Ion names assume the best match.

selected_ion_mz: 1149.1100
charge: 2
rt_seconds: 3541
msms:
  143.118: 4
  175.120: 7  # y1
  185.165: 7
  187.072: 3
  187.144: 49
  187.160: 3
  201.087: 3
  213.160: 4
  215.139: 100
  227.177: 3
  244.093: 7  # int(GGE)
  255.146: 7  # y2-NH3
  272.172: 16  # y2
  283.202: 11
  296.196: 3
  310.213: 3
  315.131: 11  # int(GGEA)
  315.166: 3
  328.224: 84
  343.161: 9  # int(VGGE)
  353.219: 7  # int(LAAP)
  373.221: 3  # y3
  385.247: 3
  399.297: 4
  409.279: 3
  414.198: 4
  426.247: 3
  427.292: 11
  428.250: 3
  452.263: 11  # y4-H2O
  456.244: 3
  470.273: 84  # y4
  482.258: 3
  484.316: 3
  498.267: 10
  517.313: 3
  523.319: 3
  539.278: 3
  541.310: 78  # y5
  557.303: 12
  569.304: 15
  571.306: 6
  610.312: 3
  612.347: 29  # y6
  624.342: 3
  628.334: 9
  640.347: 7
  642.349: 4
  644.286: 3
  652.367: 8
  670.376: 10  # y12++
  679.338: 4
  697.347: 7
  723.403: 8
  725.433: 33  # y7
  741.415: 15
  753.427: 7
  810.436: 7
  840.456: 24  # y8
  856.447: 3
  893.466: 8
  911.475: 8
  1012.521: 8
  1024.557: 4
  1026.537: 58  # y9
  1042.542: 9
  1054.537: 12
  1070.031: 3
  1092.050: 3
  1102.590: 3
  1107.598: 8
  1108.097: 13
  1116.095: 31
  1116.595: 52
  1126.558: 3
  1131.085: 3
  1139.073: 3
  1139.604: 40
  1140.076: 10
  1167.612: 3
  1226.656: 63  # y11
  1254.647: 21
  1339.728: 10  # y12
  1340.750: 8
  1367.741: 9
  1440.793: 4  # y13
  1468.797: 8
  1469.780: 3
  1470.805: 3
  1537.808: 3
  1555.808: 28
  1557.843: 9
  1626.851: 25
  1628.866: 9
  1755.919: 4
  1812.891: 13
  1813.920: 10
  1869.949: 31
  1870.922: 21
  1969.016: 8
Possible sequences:
* [Carbamyl]-SLIVGGEASTLSIWDLAAPTPR, highly likely
PTMs: carbamylation on the N-terminus | Chemical formula: C102H165N27O33 | Calculated mass: 2296.2063 Da | Precursor mass error: -0.4 ppm | Observed mass: 2296.205 Da

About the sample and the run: Sample organism: Homo sapiens. Protease: trypsin. For these spectra the fragmentation method was HCD.